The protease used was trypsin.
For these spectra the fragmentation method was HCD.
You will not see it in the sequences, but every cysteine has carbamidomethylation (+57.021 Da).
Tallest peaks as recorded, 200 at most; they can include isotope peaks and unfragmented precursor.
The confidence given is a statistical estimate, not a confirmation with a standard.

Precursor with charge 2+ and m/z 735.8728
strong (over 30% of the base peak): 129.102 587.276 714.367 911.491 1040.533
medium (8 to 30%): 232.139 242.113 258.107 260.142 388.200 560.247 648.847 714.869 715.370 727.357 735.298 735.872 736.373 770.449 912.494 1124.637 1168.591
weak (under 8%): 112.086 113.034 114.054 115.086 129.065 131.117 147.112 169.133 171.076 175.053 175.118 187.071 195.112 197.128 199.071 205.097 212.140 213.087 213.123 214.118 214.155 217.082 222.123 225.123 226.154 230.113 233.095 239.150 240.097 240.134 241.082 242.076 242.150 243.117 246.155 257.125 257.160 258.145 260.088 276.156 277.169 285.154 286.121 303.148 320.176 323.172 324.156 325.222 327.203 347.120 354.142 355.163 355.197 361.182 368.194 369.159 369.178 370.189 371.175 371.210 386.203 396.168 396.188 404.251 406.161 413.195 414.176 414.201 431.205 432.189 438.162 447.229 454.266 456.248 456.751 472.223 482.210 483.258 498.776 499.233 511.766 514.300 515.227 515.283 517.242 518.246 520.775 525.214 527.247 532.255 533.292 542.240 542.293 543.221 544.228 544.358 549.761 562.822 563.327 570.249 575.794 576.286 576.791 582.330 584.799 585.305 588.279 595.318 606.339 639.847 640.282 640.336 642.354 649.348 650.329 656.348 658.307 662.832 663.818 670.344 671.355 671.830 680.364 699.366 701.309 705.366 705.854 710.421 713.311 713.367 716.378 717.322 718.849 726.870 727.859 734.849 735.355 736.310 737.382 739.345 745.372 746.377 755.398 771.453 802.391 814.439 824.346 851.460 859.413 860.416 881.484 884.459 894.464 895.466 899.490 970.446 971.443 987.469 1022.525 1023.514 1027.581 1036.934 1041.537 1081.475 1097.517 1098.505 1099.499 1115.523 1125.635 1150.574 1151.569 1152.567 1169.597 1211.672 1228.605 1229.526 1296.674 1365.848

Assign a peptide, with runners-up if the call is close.
(+43.01)-MKQEPVKPEEGR [0.99]

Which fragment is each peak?
| m/z | ion |
|---|---|
| 112.086 | imm. R-NH3 |
| 169.133 | PV-CO internal |
| 175.053 | b1 |
| 175.118 | y1 |
| 187.071 | EG internal |
| 197.128 | PV internal |
| 226.154 | KP internal |
| 230.113 | QE-CO internal |
| 232.139 | y2 |
| 240.097 | QE-H2O internal |
| 257.160 | KQ internal |
| 258.107 | QE internal |
| 286.121 | b2-NH3 |
| 303.148 | b2 |
| 325.222 | PVK internal |
| 355.163 | QEP internal |
| 355.197 | KPE internal |
| 361.182 | y3 |
| 368.194 | KQE-H2O internal |
| 386.203 | KQE internal |
| 413.195 | b3-H2O |
| 414.176 | b3-NH3 |
| 431.205 | b3 |
| 454.266 | EPVK internal |
| 456.248 | y8++ |
| 456.751 | y8++ isotope |
| 483.258 | KQEP internal |
| 511.766 | y9-H2O++ |
| 520.775 | y9++ |
| 532.255 | a4 |
| 542.240 | b4-H2O |
| 543.221 | b4-NH3 |
| 544.228 | b4-NH3 isotope |
| 560.247 | b4 |
| 570.249 | y5-NH3 |
| 575.794 | y10-H2O++ |
| 576.286 | y10-NH3++ |
| 576.791 | y10-NH3++ isotope |
| 584.799 | y10++ |
| 585.305 | y10++ isotope |
| 587.276 | y5 |
| 588.279 | y5 isotope |
| 639.847 | y11-H2O++ |
| 640.336 | y11-NH3++ |
| 648.847 | y11++ |
| 649.348 | y11++ isotope |
| 726.870 | precursor-H2O++ |
| 727.357 | precursor-NH3++ |
| 727.859 | precursor-NH3++ isotope |
| 735.872 | precursor++ |
| 736.373 | precursor++ isotope |
| 739.345 | b6-NH3 |
| 814.439 | y7 |
| 884.459 | b7 |
| 894.464 | y8-NH3 |
| 895.466 | y8-NH3 isotope |
| 911.491 | y8 |
| 912.494 | y8 isotope |
| 1022.525 | y9-H2O |
| 1023.514 | y9-NH3 |
| 1040.533 | y9 |
| 1041.537 | y9 isotope |
| 1150.574 | y10-H2O |
| 1151.569 | y10-NH3 |
| 1152.567 | y10-NH3 isotope |
| 1168.591 | y10 |
| 1169.597 | y10 isotope |
| 1296.674 | y11 |

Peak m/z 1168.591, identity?
m/z 1168.591: y10, the last 10 residues (QEPVKPEEGR), charge 1+.

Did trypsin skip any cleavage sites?
Yes, 1: after K2.